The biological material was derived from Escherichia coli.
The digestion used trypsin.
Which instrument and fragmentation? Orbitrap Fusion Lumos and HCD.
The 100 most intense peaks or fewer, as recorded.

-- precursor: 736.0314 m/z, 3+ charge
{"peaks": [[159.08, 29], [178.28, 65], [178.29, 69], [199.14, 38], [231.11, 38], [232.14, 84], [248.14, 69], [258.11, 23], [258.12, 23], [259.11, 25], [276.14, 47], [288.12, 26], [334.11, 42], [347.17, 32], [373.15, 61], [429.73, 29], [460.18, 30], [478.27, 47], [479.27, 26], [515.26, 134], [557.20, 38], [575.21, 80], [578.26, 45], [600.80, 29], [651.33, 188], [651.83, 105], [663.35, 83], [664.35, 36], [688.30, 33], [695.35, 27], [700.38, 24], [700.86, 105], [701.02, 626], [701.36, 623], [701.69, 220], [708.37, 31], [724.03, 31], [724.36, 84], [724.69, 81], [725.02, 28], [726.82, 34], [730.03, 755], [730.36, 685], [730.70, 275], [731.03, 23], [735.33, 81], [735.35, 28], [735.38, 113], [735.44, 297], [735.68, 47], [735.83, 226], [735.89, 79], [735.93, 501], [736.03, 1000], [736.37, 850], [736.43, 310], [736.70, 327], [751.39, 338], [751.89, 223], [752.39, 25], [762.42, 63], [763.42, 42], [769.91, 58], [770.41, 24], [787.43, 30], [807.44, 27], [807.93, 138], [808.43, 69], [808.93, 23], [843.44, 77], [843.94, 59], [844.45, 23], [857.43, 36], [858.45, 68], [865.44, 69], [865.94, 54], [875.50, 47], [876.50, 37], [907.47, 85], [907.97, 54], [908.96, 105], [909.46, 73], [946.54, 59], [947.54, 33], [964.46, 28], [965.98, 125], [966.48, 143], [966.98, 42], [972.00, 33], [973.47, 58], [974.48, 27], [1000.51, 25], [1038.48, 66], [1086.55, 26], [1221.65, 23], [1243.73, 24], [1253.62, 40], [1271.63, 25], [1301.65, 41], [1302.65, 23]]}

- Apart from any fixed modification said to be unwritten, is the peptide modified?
  Yes, namely deamidation on N19.

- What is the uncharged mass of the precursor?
  Neutral mass = 3 × (m/z − 1.00728) = 2205.072 Da.

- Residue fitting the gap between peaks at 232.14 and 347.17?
  Spacing 115.03 -> asparagine (N) with deamidation, residue mass 115.03.

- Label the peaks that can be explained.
  159.08 [int GT], 232.14 [y2], 248.14 [a2], 258.12 [b2-H2O], 259.11 [b2-NH3], 276.14 [b2], 347.17 [y3], 373.15 [b3-NH3], 429.73 [y9 2+], 460.18 [b4-NH3], 515.26 [y5], 575.21 [b5-NH3], 600.80 [y12 2+], 651.33 [y13 2+], 651.83 [y13 2+ iso1], 688.30 [b6-NH3], 700.38 [y7], 700.86 [y14 2+], 730.03 [p-H2O 3+], 730.36 [p-H2O 3+ iso1], 730.70 [p-H2O 3+ iso2], 731.03 [p-H2O 3+ iso3], 736.03 [p 3+], 736.37 [p 3+ iso1], 736.70 [p 3+ iso2], 751.39 [y15 2+], 751.89 [y15 2+ iso1], 752.39 [y15 2+ iso2], 807.93 [y16 2+], 808.43 [y16 2+ iso1], 808.93 [y16 2+ iso2], 858.45 [y9], 865.44 [y17 2+], 865.94 [y17 2+ iso1], 908.96 [y18 2+], 909.46 [y18 2+ iso1], 965.98 [y19 2+], 966.48 [y19 2+ iso1], 966.98 [y19 2+ iso2], 973.47 [y10], 974.48 [y10 iso1], 1086.55 [y11], 1301.65 [y13], 1302.65 [y13 iso1]

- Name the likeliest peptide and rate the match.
  1. QFNSDITVTNLDGTGKPAN(+0.98)GR (98%)